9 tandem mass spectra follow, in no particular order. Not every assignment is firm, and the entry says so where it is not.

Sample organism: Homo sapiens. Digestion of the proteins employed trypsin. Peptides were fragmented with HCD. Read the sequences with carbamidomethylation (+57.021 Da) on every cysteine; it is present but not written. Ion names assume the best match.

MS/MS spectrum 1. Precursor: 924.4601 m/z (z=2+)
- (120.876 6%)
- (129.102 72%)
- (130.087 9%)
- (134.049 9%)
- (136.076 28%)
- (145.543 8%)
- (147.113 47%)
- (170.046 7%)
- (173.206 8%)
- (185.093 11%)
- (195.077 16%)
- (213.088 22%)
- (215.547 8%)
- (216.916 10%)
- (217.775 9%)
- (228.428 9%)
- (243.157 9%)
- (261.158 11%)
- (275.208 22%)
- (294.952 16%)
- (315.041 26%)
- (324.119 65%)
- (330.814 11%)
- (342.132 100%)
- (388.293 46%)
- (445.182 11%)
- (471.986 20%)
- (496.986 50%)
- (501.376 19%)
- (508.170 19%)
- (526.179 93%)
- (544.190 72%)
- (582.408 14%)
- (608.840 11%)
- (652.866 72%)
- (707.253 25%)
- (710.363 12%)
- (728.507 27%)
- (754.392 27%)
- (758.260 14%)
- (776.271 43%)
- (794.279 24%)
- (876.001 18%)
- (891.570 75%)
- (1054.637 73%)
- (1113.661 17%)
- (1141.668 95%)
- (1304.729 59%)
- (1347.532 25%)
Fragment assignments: 147.113 y1+, 275.208 y2+, 388.293 y3+, 501.376 y4+, 728.507 y6+, 891.570 y7+, 1054.637 y8+, 1141.668 y9+, 1304.729 y10+, 652.866 y10++, 213.088 b2+, 342.132 b3+, 544.190 b5+, 707.253 b6+, 794.279 b7+, 1347.532 b11+, 129.102 y1-H2O+, 130.087 y1-NH3+, 195.077 b2-H2O+, 324.119 b3-H2O+, 526.179 b5-H2O+, 776.271 b7-H2O+, 185.093 a2+, 136.076 Y immonium
Top candidate: (-17.03)-QTESDYSYYNLILKK [0.99]

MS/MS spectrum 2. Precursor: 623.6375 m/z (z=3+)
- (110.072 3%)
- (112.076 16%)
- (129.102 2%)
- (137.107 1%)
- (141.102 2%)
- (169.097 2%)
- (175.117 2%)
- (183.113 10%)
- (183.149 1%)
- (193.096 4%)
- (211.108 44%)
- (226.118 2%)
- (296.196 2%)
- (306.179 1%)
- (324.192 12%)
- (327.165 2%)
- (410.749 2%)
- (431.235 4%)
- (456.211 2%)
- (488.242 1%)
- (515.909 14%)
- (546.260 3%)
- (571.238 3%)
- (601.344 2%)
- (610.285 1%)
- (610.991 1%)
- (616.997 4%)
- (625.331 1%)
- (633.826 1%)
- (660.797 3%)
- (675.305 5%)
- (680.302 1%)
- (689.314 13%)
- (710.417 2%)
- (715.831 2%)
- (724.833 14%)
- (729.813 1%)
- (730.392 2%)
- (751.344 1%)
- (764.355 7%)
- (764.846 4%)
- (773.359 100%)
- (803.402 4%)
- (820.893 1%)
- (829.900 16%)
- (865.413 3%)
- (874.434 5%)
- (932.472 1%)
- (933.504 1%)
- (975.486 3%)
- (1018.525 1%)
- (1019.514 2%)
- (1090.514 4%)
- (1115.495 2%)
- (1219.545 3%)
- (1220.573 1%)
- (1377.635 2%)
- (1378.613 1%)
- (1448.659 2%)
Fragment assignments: 175.117 y1+, 431.235 y4+, 546.260 y5+, 675.305 y6+, 803.402 y7+, 874.434 y8+, 975.486 y9+, 488.242 y9++, 1090.514 y10+, 1219.545 y11+, 610.285 y11++, 660.797 y12++, 1377.635 y13+, 689.314 y13++, 1448.659 y14+, 724.833 y14++, 773.359 y15++, 515.909 y15+++, 829.900 y16++, 865.413 y17++, 211.108 b2+, 324.192 b3+, 680.302 y13-H2O++, 715.831 y14-H2O++, 764.355 y15-H2O++, 764.846 y15-NH3++, 820.893 y16-H2O++, 193.096 b2-H2O+, 306.179 b3-H2O+, 112.076 a1+, 183.113 a2+, 296.196 a3+, 141.102 int. PA-CO, 169.097 int. PA, 226.118 int. PAG, 327.165 int. PAGT, 456.211 int. PAGTE, 571.238 int. PAGTED
Top candidate: (+42.01)-PALPAGTEDTAKEDAANR [0.99]

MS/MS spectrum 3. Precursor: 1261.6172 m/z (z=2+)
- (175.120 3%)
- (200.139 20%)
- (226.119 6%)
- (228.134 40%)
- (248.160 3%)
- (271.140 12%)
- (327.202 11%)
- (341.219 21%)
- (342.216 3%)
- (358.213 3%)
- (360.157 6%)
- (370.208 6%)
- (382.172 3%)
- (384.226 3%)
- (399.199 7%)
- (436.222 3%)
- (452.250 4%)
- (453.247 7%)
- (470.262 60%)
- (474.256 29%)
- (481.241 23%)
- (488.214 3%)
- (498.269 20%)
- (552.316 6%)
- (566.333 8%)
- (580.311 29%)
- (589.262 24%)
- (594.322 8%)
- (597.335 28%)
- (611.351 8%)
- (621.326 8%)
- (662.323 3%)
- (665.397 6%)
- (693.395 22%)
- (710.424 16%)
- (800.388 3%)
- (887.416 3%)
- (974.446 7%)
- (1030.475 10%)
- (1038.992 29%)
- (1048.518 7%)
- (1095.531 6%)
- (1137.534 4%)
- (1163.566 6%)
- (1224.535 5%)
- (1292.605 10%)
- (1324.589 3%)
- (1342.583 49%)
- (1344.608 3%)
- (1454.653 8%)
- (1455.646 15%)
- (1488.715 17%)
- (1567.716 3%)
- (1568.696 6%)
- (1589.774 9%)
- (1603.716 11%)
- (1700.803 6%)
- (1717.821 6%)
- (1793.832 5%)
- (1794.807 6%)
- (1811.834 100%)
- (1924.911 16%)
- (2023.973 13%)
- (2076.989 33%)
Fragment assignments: 470.262 y4+, 800.388 y7+, 887.416 y8+, 974.446 y9+, 1224.535 y11+, 1454.653 y13+, 1567.716 y14+, 1811.834 y16+, 1924.911 y17+, 2023.973 y18+, 271.140 b3+, 399.199 b4+, 498.269 b5+, 597.335 b6+, 710.424 b7+, 452.250 y4-H2O+, 1793.832 y16-H2O+, 1794.807 y16-NH3+, 382.172 b4-NH3+, 481.241 b5-NH3+, 580.311 b6-NH3+, 693.395 b7-NH3+, 200.139 int. VQ-CO, 228.134 int. VQ, 327.202 int. VQV, 358.213 int. IPF, 1455.646 y13+ M+1
Top candidate: GNVQVVIPFLTESYSSSQDPPEK picked at isotope +1 [0.90]

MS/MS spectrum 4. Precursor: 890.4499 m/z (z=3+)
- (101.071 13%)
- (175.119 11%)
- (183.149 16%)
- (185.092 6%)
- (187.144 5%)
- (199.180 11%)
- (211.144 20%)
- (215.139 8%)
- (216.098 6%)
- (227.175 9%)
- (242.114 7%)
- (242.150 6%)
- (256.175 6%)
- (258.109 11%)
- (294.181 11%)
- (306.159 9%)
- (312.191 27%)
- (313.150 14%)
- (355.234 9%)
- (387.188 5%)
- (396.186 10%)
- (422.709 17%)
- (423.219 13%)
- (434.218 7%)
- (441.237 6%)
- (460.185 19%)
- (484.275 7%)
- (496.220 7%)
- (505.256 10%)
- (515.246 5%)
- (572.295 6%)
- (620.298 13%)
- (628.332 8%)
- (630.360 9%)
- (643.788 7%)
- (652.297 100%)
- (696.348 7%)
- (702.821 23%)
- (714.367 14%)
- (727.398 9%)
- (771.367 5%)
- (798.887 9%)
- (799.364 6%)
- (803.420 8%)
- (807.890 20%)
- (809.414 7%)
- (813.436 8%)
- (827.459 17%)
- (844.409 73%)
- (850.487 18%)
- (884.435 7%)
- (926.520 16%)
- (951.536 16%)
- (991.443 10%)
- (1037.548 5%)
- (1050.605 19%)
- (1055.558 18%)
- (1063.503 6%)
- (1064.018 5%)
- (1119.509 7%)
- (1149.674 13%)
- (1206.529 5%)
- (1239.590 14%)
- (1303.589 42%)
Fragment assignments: 175.119 y1+, 306.159 y2+, 434.218 y3+, 505.256 y4+, 844.409 y7+, 422.709 y7++, 991.443 y8+, 1119.509 y10+, 1206.529 y11+, 1303.589 y12+, 652.297 y12++, 702.821 y13++, 807.890 y15++, 227.175 b2+, 355.234 b3+, 484.275 b4+, 714.367 b6+, 926.520 b8+, 1055.558 b9+, 1239.590 y12-CH4SO+, 620.298 y12-CH4SO++, 643.788 y12-NH3++, 798.887 y15-H2O++, 1037.548 b9-H2O+, 199.180 a2+, 884.435 parent-H2O+++, 183.149 int. PL-CO, 185.092 int. PS, 187.144 int. LT-CO, 211.144 int. PL, 215.139 int. LT, 216.098 int. SGA, 242.114 int. PSG, 242.150 int. LQ, 258.109 int. QE, 294.181 int. PLT-H2O, 312.191 int. PLT, 313.150 int. PSGA, 441.237 int. EPLT, 460.185 int. PSGAM(+15.99), 101.071 Q immonium
Top candidate: LLQETELVEPLTPSGAM(+15.99)PNQAQMR [0.99]

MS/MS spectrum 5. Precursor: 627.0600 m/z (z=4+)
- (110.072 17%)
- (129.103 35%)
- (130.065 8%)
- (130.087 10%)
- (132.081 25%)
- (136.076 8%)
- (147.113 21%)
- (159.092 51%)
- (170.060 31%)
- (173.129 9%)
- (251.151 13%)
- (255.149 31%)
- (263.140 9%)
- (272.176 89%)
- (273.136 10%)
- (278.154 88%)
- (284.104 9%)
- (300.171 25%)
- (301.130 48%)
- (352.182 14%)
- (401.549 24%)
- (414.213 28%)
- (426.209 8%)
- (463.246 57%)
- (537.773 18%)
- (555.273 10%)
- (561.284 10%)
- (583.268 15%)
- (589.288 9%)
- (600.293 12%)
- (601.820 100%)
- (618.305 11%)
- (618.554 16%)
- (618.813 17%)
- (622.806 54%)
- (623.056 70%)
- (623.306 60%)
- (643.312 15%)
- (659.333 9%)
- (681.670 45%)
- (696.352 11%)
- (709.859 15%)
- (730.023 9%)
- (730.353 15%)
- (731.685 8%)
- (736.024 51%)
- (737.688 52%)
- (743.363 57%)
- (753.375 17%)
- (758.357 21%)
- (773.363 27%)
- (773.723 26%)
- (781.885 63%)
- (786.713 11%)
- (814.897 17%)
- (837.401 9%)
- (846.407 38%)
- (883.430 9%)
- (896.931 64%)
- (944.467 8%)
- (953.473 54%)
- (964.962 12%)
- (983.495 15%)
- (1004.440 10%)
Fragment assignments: 147.113 y1+, 278.154 y2+, 352.182 y6++, 601.820 y10++, 401.549 y10+++, 659.333 y11++, 709.859 y12++, 753.375 y13++, 781.885 y14++, 846.407 y15++, 896.931 y16++, 953.473 y17++, 681.670 y18+++, 736.024 y19+++, 773.723 y20+++, 300.171 b2+, 600.293 b4+, 743.363 b19+++, 129.103 y1-H2O+, 130.087 y1-NH3+, 944.467 y17-H2O++, 272.176 a2+, 622.806 parent-NH3++++, 251.151 int. HL, 273.136 int. YH-CO, 301.130 int. YH, 414.213 int. IYH, 426.209 int. GRPD, 110.072 H immonium, 136.076 Y immonium, 159.092 W immonium, 623.056 parent-NH3++++ M+1, 623.306 parent-NH3++++ M+2
Top candidate: WIYHLTEGSTDLRTEGRPDMK [0.99]

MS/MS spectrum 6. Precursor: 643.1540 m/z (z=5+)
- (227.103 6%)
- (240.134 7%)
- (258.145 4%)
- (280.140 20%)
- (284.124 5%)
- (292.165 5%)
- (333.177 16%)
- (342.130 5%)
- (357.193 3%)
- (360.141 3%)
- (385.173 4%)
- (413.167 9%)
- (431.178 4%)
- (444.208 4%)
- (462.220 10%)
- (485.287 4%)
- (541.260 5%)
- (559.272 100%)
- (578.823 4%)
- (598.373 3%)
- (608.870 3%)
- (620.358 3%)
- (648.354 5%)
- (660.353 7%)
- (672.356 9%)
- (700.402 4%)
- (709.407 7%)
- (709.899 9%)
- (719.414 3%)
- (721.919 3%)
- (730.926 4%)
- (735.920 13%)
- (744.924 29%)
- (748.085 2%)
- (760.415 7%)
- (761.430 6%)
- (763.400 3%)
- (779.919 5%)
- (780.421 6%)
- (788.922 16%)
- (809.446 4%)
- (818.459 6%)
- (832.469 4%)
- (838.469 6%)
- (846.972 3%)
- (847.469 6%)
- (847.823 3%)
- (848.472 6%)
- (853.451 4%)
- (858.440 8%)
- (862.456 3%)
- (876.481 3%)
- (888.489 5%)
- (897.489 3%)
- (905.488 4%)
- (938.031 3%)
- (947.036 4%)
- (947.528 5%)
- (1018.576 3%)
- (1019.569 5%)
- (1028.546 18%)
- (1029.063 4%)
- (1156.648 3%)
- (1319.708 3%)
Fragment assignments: 333.177 y3+, 462.220 y4+, 559.272 y5+, 280.140 y5++, 672.356 y6+, 858.440 y7+, 1028.546 y9+, 578.823 y10++, 1319.708 y11+, 660.353 y11++, 760.415 y13++, 788.922 y14++, 862.456 y15++, 360.141 b3+, 763.400 b6+, 876.481 b7+, 608.870 b10++, 709.407 b13++, 744.924 b14++, 818.459 b15++, 846.972 b16++, 897.489 b17++, 947.036 b18++, 847.469 b23+++, 258.145 y2-H2O+, 444.208 y4-H2O+, 541.260 y5-H2O+, 779.919 y14-H2O++, 853.451 y15-H2O++, 342.130 b3-H2O+, 700.402 b13-H2O++, 735.920 b14-H2O++, 888.489 b17-H2O++, 938.031 b18-H2O++, 227.103 int. PE, 284.124 int. PEG, 292.165 int. YK, 357.193 int. GLW, 413.167 int. PEGE, 485.287 int. KGLW, 780.421 y14-H2O++ M+1
Top candidate: ETEFKKIKVLGSGAFGTVYKGLWIPEGEK [0.99]

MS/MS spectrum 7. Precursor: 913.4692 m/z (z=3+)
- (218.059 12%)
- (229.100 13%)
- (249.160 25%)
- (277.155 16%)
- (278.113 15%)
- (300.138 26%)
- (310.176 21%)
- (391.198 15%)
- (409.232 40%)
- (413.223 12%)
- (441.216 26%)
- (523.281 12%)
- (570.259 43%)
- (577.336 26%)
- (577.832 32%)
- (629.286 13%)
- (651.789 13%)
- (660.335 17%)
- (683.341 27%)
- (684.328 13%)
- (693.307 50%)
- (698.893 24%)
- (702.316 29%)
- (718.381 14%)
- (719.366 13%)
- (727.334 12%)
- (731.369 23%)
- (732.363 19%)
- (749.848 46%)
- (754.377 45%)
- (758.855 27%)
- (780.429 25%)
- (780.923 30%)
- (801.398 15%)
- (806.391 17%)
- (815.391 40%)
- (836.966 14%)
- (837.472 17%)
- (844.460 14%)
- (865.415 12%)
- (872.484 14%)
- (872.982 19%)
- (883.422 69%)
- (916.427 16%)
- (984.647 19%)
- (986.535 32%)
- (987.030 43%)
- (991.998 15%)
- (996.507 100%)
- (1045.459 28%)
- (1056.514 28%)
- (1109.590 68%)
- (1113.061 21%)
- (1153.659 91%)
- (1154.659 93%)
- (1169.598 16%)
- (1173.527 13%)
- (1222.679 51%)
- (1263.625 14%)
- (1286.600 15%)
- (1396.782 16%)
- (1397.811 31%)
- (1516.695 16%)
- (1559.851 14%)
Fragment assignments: 310.176 y2+, 441.216 y3+, 570.259 y4+, 683.341 y5+, 754.377 y6+, 883.422 y7+, 996.507 y8+, 1109.590 y9+, 1222.679 y10+, 916.427 b9+, 1045.459 b10+, 1173.527 b11+, 651.789 b12++, 702.316 b13++, 1516.695 b14+, 758.855 b14++, 865.415 y7-H2O+, 693.307 b13-H2O++, 749.848 b14-H2O++, 806.391 b15-H2O++
Top candidate: GASAGREWTEQETLLLLEALEMYK [0.99]

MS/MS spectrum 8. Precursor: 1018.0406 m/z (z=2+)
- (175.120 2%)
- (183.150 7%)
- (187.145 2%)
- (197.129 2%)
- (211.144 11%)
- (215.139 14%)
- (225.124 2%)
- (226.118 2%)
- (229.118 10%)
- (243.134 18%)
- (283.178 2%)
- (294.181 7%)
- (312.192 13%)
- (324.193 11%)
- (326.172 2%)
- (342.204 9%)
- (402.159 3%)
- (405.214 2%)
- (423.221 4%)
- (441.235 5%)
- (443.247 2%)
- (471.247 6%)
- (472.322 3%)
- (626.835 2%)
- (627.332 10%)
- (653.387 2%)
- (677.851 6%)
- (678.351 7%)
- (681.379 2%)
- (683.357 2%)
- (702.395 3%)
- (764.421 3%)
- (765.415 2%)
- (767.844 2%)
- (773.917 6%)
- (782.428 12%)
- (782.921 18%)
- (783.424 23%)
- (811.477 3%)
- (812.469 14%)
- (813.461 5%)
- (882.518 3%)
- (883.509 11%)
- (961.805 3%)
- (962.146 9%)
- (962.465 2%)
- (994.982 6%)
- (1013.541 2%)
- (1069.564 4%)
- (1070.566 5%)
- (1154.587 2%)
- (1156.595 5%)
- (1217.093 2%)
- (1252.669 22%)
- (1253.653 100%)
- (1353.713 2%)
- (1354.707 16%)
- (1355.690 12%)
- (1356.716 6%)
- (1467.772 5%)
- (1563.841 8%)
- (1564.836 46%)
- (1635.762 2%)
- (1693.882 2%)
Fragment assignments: 175.120 y1+, 472.322 y4+, 812.469 y7+, 883.509 y8+, 1069.564 y10+, 1156.595 y11+, 1253.653 y12+, 627.332 y12++, 1354.707 y13+, 677.851 y13++, 1467.772 y14+, 1564.836 y15+, 782.921 y15++, 1693.882 y16+, 243.134 b2+, 342.204 b3+, 471.247 b4+, 681.379 b6+, 782.428 b7+, 773.917 y15-H2O++, 225.124 b2-H2O+, 324.193 b3-H2O+, 764.421 b7-H2O+, 215.139 a2+, 653.387 a6+, 183.150 int. PL-CO, 211.144 int. PL, 229.118 int. VE, 294.181 int. PLT-H2O, 312.192 int. PLT, 326.172 int. VEP, 441.235 int. EPLT, 678.351 y13++ M+1, 783.424 y15++ M+1, 1070.566 y10+ M+1
Top candidate: ELVEPLTPSGEAPN(+0.98)QALLR [0.60] / ELVEPLTPSGEAPNQ(+0.98)ALLR [0.35]
Too few site-determining ions to place the modification firmly.

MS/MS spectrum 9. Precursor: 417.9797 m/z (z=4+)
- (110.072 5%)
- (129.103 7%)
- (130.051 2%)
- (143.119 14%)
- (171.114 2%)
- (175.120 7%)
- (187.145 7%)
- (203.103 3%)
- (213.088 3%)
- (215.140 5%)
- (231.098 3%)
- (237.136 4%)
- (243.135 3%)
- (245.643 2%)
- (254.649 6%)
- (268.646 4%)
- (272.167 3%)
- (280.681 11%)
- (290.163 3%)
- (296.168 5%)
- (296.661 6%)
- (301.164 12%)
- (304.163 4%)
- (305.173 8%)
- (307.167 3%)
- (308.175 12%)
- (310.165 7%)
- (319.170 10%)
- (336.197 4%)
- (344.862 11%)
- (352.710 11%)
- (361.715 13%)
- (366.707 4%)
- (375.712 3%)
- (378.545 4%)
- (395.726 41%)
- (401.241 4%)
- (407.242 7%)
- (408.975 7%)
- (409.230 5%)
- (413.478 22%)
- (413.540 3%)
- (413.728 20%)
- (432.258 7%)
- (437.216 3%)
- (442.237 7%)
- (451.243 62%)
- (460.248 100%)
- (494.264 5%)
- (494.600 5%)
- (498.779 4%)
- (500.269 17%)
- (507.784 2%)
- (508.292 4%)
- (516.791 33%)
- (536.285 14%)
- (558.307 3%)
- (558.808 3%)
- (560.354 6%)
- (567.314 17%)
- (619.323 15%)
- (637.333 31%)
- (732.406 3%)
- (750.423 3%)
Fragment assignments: 175.120 y1+, 304.163 y2+, 432.258 y3+, 560.354 y4+, 280.681 y4++, 395.726 y6++, 460.248 y7++, 307.167 y7+++, 516.791 y8++, 344.862 y8+++, 567.314 y9++, 378.545 y9+++, 500.269 y12+++, 171.114 b2+, 308.175 b3+, 407.242 b4+, 536.285 b5+, 268.646 b5++, 637.333 b6+, 319.170 b6++, 750.423 b7+, 375.712 b7++, 619.323 b11++, 272.167 y4-NH3++, 336.197 y5-H2O++, 451.243 y7-H2O++, 507.784 y8-H2O++, 558.307 y9-H2O++, 290.163 b3-H2O+, 310.165 b6-H2O++, 732.406 b7-H2O+, 366.707 b7-H2O++, 143.119 a2+, 508.292 a5+, 413.478 parent-H2O++++, 413.728 parent-NH3++++, 187.145 int. TL-CO, 203.103 int. ET-CO, 213.088 int. ET-H2O, 215.140 int. TL, 231.098 int. ET, 237.136 int. HV, 243.135 int. LE, 110.072 H immonium, 558.808 y9-H2O++ M+1
Top candidate: GIHVETLETEKKER [0.99]